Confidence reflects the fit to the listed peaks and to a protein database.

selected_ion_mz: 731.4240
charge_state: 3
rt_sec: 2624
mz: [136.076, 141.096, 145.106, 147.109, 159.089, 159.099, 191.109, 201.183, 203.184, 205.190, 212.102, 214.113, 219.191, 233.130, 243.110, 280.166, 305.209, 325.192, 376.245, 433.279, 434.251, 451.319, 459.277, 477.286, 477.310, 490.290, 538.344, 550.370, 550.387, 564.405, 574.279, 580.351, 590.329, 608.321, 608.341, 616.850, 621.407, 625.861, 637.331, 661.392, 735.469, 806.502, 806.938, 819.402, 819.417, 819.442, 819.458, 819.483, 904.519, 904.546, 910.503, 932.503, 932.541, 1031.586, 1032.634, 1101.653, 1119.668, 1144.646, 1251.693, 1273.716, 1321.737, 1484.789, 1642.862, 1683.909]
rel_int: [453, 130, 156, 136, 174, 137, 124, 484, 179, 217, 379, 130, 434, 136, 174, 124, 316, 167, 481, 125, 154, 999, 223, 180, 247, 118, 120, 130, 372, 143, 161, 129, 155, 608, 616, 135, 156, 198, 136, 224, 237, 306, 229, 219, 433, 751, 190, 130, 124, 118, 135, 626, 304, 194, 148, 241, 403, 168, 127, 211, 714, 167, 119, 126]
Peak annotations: 376.245 -> b1, 451.319 -> y1, 550.387 -> y2, 580.351 -> a3, 590.329 -> b3-H2O, 608.341 -> b3, 735.469 -> y4, 806.502 -> y5, 819.442 -> b5, 904.519 -> a6, 932.503 -> b6, 1031.586 -> b7, 1144.646 -> y8-NH3, 1642.862 -> b13
ID: (itraq8)-ATMPNIVNQLANAVK(itraq8)
How sure: 99%
Other contenders: none found
Molecular formula: C82[13C]14H166N26[15N]2O27S
Precursor error: -4.9 ppm
Explained intensity: 32%
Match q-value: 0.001
From protein: GDSL esterase/lipase (Ahy_B10g101759, A0A444X0E4)
Taxon: Arachis hypogaea
Residues whose order the peaks leave open: T2-M3, P4-N5, N8-L10, N12-A13

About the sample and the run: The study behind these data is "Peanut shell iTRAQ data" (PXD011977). Taxon: Arachis hypogaea. Recorded for this sample: run type: fraction series; material: shell; extract: high-pH reversed-phase peptide fraction; itraq channels: mixed treatment conditions. Digest: trypsin. Spectra were acquired on TripleTOF 5600.